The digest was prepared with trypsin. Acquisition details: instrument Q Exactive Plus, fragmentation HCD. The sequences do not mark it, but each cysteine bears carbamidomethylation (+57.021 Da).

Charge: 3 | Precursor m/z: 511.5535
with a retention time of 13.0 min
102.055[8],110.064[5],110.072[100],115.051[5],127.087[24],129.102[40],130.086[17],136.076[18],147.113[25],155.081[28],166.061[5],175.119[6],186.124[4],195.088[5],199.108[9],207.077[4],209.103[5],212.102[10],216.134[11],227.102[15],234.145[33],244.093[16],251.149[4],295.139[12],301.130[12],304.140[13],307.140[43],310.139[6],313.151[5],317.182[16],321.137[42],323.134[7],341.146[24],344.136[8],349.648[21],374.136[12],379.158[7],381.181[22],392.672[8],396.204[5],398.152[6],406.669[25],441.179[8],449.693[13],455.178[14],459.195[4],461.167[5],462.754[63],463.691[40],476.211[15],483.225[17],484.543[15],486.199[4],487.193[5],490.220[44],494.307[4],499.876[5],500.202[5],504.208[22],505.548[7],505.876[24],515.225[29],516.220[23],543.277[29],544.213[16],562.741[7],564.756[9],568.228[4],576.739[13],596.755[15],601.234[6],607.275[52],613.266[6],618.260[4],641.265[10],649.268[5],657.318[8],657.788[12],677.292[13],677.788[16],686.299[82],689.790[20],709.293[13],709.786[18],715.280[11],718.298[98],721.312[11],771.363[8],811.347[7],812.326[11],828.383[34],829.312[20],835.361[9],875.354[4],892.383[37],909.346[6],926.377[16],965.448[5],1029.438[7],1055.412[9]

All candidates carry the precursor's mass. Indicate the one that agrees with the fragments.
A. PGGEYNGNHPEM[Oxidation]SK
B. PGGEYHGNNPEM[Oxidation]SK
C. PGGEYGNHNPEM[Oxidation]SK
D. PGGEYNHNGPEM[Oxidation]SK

B, PGGEYHGNNPEM[Oxidation]SK. Per candidate, the matched b and y ions number 18 for A, 25 for B, 20 for C and 18 for D.

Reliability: 0.99
Fragment matches: Imm-H (110.072); y13 2+ (718.298); y13-CH4SO 2+ (686.299); y5 (607.275); parent-CH4SO 3+ (490.220); b6 2+ (321.137); b9 2+ (463.691); y1-H2O (129.102); y8 (892.383); y8-CH4SO (828.383); y2 (234.145); y9 2+ (515.225); y5-CH4SO (543.277); b2 (155.081); b8 2+ (406.669); y1 (147.113); b4 (341.146); parent-NH3 3+ (505.876); a2 (127.087); b5 (504.208); y3 (381.181); b7 2+ (349.648); y12 2+ (689.790); y13-NH3 2+ (709.786); Imm-Y (136.076); y9-CH4SO 2+ (483.225); y1-NH3 (130.086); b9 (926.377); y3-CH4SO (317.182); int GGE (244.093); a5 (476.211); int PE (227.102); y10 2+ (596.755); b9-NH3 2+ (455.178); y5 2+ (304.140); b11 2+ (576.739); y13-H2O 2+ (709.293); y5-H2O 2+ (295.139); int YH (301.130); y12-CH4SO 2+ (657.788); int PEM[Oxidation] (374.136); b8 (812.326); y6 (721.312); y2-H2O (216.134); b3 (212.102); b6 (641.265); y10-CH4SO 2+ (564.756); int PE-CO (199.108); y7 (835.361); Imm-E (102.055); y7-CH4SO (771.363); y6-CH4SO (657.318); parent-H2O 3+ (505.548); b4-H2O (323.134); y9 (1029.438); b8-NH3 2+ (398.152); b9-NH3 (909.346); int HG (195.088); int GG (115.051); int PEM[Oxidation]S (461.167); a4 (313.151); y9-CH4SO (965.448); int GEYH (487.193); b11-NH3 2+ (568.228); b5-H2O (486.199); y8-NH3 (875.354)